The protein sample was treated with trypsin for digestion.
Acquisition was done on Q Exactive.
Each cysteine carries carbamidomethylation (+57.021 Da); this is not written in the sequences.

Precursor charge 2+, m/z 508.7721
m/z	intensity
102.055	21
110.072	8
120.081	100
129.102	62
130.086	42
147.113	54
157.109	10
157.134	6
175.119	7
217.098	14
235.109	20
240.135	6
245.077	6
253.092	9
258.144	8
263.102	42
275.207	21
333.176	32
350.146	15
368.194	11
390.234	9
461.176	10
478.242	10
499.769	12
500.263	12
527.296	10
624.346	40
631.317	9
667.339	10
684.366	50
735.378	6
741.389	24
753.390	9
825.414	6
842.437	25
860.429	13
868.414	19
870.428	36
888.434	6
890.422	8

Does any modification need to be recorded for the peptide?
No modification to report.

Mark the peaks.
  147.113 y_1
  333.176 y_3
  860.429 y_8
  684.366 b_6
  741.389 b_7
  870.428 b_8
  129.102 y_1-H2O
  130.086 y_1-NH3
  258.144 y_2-H2O
  667.339 b_6-NH3
  842.437 a_8
  499.769 prec-H2O²⁺
  500.263 prec-NH3²⁺
  102.055 immonium E

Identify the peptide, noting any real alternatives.
1. RPITTDGEK - 0.99

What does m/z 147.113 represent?
The peak at m/z 147.113 is the ion y_1, which here means the last residue (K), charge 1+.

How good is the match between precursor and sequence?
theoretical_mz=508.7722; error=-0.2 ppm.

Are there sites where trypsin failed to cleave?
No missed sites.

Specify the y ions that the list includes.
y1, y3 and y8.